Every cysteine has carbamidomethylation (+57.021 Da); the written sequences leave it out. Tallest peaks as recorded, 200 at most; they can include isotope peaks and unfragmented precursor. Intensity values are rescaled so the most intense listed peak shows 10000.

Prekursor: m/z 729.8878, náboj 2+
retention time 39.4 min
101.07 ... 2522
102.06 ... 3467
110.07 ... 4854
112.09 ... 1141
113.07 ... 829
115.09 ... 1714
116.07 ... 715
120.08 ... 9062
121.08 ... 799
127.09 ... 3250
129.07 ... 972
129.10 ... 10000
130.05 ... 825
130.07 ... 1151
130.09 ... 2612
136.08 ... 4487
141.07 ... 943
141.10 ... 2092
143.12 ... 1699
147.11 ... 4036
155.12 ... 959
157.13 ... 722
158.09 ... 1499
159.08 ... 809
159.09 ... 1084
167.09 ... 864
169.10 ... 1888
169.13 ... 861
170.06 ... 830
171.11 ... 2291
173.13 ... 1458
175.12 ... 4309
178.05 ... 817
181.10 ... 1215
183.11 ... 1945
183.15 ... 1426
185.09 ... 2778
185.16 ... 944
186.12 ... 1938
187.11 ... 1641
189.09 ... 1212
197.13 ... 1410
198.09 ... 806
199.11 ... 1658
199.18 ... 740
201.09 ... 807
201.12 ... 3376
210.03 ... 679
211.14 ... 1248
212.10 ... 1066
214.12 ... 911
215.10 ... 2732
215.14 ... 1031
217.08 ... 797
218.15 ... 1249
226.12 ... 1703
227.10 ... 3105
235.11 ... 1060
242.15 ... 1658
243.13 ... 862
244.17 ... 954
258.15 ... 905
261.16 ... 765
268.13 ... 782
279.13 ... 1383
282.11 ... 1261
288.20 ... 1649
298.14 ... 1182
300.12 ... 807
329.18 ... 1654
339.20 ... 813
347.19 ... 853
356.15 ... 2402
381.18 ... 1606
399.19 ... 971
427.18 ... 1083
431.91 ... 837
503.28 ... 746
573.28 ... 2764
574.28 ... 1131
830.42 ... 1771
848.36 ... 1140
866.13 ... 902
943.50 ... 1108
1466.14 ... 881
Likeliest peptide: VDTTVLGLSPEEAK
Match confidence: confident
Elemental formula: C63H107N15O24 | Error: -0.2 ppm | Intensity explained: 28% | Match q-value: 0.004 | Neutral mass: 1457.761 Da
Annotated peaks: 147.11 y1 | 218.15 y2 | 347.19 y3 | 573.28 y5 | 830.42 y8 | 943.50 y9 | 215.10 b2 | 129.10 y1-H2O | 130.09 y1-NH3 | 201.12 y2-NH3 | 329.18 y3-H2O | 298.14 b3-H2O | 399.19 b4-H2O | 187.11 a2 | 102.06 immonium E | 574.28 y5 M+1

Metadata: The peptides come from proteins digested with trypsin. Fragmentation technique: HCD.